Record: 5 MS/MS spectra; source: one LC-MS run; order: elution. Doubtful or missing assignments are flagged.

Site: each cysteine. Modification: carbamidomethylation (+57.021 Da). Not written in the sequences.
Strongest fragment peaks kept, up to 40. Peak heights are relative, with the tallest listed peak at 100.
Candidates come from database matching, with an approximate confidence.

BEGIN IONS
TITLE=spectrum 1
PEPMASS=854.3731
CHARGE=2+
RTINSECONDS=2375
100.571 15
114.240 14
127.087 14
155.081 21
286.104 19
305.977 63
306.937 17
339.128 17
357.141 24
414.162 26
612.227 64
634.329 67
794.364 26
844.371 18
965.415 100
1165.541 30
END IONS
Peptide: [Delta:H(2)C(2)]-AGSDGESIGNCPFSQR
Probability correct: 40%
What each peak is: 127.087 is a2 | 155.081 is b2 | 339.128 is b4-H2O | 357.141 is b4 | 414.162 is b5 | 612.227 is b7-H2O | 634.329 is y5 | 794.364 is y6 | 965.415 is y8 | 1165.541 is y10

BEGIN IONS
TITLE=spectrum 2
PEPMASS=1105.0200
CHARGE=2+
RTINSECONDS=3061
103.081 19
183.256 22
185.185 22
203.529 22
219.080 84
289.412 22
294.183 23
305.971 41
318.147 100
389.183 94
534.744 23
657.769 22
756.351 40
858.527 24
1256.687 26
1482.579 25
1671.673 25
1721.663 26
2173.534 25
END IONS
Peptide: SMVAVM[Oxidation]DSDTTGKLGFEEFK with an M+1 precursor
Probability correct: 90%
Modified residues: oxidation on M6 | Chemical formula: C95H150N22O34S2 | Intensity explained: 50% | Order not shown by the fragments: S1-M2, V5-L14, G15-E18, F19-K20
What each peak is: 219.080 is b2 | 294.183 is y2 | 318.147 is b3 | 389.183 is b4 | 756.351 is y6

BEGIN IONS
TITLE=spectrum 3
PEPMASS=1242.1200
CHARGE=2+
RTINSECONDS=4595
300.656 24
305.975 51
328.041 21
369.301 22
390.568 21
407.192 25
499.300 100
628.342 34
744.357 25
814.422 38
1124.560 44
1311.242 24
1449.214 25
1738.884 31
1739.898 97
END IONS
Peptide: GKELDSNPFASLVFYWEPLNR with an M+1 precursor
Probability correct: 85%
Modified residues: none | Chemical formula: C116H168N28O33 | Intensity explained: 63% | Order not shown by the fragments: G1-N7, P8-V13, F14-Y15, P18-R21
What each peak is: 499.300 is y4 | 628.342 is y5 | 744.357 is b7 | 814.422 is y6 | 1124.560 is y8 | 1738.884 is y14 | 1739.898 is y14 isotope

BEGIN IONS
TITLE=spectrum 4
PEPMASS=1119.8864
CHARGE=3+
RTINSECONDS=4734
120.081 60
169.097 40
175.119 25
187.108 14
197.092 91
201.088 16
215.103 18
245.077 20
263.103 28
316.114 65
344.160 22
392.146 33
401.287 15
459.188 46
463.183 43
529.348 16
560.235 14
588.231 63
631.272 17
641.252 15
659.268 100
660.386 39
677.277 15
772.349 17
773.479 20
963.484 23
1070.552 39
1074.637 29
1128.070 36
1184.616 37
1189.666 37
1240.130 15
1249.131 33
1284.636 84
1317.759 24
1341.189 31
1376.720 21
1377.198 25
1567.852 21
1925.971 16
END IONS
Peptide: [Acetyl]-TAFDEAIAELDTLNEDSYKDSTLIMQLLR
Probability correct: 40%
What each peak is: 120.081 is imm F | 175.119 is y1 | 187.108 is a2 | 197.092 is b2-H2O | 201.088 is internal EA | 215.103 is b2 | 245.077 is internal DE | 263.103 is internal FD | 316.114 is internal DEA | 344.160 is b3-H2O | 392.146 is internal FDE | 401.287 is y3 | 459.188 is b4-H2O | 463.183 is internal AFDE | 529.348 is y4 | 588.231 is b5-H2O | 659.268 is b6-H2O | 660.386 is y5 | 677.277 is b6 | 772.349 is b7-H2O | 773.479 is y6 | 963.484 is y16++ | 1070.552 is y18++ | 1074.637 is y9 | 1128.070 is y19++ | 1184.616 is y20++ | 1189.666 is y10 | 1240.130 is y21-H2O++ | 1249.131 is y21++ | 1284.636 is y22++ | 1317.759 is y11 | 1341.189 is y23++ | 1376.720 is y24++ | 1567.852 is y13 | 1925.971 is y16

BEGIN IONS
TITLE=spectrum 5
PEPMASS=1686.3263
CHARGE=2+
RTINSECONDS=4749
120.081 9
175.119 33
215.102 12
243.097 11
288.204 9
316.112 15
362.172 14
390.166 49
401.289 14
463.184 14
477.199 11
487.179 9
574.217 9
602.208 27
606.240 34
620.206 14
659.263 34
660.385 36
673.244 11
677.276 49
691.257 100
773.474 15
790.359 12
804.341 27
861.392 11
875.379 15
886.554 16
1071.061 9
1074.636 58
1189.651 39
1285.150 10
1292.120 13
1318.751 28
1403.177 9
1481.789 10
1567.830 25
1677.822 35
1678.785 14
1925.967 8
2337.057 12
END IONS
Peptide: [Acetyl]-TAFDEAIAELDTLNEESYKDSTLIMQLLR
Probability correct: 85%
Modified residues: acetylation on the N-terminus | Chemical formula: C147H235N35O53S | Intensity explained: 56% | Order not shown by the fragments: T1-A2, E9-E16, S17-K19, S21-T22, M25-Q26
What each peak is: 120.081 is imm F | 175.119 is y1 | 215.102 is b2 | 288.204 is y2 | 316.112 is internal DEA | 362.172 is b3 | 401.289 is y3 | 463.184 is internal AFDE | 477.199 is b4 | 606.240 is b5 | 659.263 is b6-H2O | 660.385 is y5 | 677.276 is b6 | 773.474 is y6 | 790.359 is b7 | 861.392 is b8 | 886.554 is y7 | 1074.636 is y9 | 1189.651 is y10 | 1567.830 is y13 | 1677.822 is precursor-NH3++

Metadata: Species sampled: Homo sapiens. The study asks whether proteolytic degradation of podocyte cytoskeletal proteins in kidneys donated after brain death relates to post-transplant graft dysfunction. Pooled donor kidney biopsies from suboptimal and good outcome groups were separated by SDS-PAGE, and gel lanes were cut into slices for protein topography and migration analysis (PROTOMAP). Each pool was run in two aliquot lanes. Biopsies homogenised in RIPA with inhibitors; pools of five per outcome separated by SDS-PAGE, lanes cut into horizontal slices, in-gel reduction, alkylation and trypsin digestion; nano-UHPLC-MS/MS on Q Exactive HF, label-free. Conditions of this sample: run type: fraction series; material: kidney cortex biopsy, pooled; fraction: gel slice 18. Protein cleavage by trypsin. The spectra were recorded on Q Exactive HF.